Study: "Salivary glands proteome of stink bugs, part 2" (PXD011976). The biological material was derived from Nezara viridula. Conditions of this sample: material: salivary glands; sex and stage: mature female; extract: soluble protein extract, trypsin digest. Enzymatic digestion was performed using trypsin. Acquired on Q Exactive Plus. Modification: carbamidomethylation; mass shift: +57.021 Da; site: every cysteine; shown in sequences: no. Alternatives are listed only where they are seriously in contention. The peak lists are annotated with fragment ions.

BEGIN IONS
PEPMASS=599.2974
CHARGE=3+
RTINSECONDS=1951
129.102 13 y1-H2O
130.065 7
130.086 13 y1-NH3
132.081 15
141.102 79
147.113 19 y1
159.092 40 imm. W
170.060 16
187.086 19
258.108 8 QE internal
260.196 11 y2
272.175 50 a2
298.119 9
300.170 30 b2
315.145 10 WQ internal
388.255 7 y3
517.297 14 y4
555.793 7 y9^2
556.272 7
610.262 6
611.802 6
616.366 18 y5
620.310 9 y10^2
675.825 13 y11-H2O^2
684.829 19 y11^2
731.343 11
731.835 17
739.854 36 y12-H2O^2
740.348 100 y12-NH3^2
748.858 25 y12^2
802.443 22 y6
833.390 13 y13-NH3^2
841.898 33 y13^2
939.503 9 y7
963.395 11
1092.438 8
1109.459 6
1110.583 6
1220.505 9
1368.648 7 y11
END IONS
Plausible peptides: {"IWQEEGNHWVEQIK": "99%"}
Mods: none
Calculated mass: 1794.8689 Da
Explained intensity: 69%
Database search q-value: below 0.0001
Taxon: Nezara viridula
Order not fixed by the main ion series: G6-N7